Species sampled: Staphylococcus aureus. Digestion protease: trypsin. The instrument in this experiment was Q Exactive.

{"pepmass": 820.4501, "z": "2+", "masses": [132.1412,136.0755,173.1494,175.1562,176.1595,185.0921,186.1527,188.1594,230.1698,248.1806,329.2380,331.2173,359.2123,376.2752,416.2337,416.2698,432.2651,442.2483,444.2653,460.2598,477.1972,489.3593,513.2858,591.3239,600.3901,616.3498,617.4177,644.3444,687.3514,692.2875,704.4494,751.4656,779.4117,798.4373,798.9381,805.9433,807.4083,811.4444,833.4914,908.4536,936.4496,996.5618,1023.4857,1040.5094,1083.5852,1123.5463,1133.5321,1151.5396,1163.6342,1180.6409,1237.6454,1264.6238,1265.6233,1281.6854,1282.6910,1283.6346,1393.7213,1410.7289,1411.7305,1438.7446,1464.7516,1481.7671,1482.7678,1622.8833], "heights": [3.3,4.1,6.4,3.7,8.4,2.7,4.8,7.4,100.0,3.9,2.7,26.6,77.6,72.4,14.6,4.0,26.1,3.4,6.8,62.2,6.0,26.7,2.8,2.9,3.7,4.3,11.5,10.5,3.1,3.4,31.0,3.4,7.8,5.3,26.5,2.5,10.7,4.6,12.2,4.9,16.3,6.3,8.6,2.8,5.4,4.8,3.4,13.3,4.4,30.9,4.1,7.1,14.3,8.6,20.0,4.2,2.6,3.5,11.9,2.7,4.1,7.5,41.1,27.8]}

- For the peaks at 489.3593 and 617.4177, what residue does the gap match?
  The observed gap, 128.0584, agrees with the residue mass of glutamine (Q), 128.0586.

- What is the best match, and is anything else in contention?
  (+229.16)-ETPSYESQIK(+229.16) (confidence 0.99)

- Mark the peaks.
  Imm-Y at 136.0755 | internal-PS at 185.0921 | whole tag at 230.1698 | a1 at 331.2173 | b1 at 359.2123 | y1 at 376.2752 | a2 at 432.2651 | b2-H2O at 442.2483 | b2 at 460.2598 | internal-PSYE at 477.1972 | y2 at 489.3593 | y3-NH3 at 600.3901 | a4 at 616.3498 | y3 at 617.4177 | b4 at 644.3444 | internal-PSYESQ at 692.2875 | y4 at 704.4494 | a5 at 779.4117 | b5 at 807.4083 | p-H2O^2+ at 811.4444 | y5 at 833.4914 | a6 at 908.4536 | b6 at 936.4496 | y6 at 996.5618 | b7 at 1023.4857 | y7 at 1083.5852 | a8 at 1123.5463 | b8-H2O at 1133.5321 | b8 at 1151.5396 | y8 at 1180.6409 | b9 at 1264.6238 | y9 at 1281.6854

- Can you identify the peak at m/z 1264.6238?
  The ion b9 gives the peak at m/z 1264.6238; it corresponds to the first 9 residues (ETPSYESQI), charge 1+.

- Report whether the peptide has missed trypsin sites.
  No.